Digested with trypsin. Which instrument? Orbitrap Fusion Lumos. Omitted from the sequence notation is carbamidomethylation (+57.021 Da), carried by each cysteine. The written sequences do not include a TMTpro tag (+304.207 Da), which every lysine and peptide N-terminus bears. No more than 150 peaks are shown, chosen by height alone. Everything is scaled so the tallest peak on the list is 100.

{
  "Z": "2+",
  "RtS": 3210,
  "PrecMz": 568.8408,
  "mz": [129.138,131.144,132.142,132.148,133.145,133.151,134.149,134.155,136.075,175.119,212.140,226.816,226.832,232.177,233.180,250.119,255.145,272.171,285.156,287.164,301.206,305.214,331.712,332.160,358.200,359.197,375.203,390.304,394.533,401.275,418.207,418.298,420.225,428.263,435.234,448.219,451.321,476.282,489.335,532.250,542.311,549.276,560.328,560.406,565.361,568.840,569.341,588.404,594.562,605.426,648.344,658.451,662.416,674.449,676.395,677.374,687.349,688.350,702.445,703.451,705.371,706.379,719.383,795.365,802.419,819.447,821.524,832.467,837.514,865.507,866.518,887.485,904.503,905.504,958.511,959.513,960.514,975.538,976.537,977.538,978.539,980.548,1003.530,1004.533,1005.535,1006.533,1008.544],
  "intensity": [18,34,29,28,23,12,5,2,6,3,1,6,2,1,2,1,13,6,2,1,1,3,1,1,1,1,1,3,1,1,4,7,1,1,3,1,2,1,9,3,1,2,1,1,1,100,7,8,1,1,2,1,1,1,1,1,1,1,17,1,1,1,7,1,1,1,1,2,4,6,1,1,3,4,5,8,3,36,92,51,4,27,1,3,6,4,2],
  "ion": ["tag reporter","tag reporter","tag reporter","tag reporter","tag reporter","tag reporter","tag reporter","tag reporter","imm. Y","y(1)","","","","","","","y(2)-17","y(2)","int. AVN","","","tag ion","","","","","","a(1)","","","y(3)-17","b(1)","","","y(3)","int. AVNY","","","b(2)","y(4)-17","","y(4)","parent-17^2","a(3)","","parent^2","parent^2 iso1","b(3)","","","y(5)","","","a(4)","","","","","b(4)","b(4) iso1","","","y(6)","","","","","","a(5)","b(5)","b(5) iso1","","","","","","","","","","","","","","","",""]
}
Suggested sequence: IAVNYPR
Estimated confidence: 0.99
Modifications: only the fixed ones; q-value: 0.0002